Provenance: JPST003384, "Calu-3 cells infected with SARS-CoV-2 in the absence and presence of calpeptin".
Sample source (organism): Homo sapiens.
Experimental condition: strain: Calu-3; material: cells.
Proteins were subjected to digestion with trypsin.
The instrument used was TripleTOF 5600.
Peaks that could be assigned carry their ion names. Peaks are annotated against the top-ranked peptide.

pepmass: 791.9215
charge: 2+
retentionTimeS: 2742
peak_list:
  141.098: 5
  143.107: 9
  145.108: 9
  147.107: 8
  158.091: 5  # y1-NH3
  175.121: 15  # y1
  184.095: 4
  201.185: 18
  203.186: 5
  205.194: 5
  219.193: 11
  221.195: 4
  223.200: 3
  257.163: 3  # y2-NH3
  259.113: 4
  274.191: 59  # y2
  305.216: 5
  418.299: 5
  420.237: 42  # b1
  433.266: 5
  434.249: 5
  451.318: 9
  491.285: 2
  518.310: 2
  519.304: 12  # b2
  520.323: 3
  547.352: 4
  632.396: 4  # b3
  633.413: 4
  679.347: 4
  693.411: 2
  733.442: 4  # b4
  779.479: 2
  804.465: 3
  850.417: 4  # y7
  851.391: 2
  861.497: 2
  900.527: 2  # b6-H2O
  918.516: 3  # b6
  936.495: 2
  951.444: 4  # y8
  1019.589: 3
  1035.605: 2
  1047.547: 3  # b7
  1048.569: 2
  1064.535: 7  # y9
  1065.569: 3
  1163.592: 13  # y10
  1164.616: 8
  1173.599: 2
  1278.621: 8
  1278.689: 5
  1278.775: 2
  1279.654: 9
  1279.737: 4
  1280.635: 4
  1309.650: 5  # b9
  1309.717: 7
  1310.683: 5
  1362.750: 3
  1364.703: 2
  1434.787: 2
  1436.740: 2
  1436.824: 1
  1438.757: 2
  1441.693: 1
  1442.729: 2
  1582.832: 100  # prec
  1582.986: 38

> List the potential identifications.
(+304.21)-DVLTGQEFDVR
P(correct): 0.99

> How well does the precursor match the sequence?
Using the theoretical m/z of 791.9225, one obtains an error of -1.3 ppm.

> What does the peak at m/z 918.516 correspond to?
The ion at m/z 918.516 is b6, corresponding to the first 6 residues (DVLTGQ), charge 1+.

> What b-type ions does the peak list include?
b1, b2, b3, b4, b6, b7 and b9.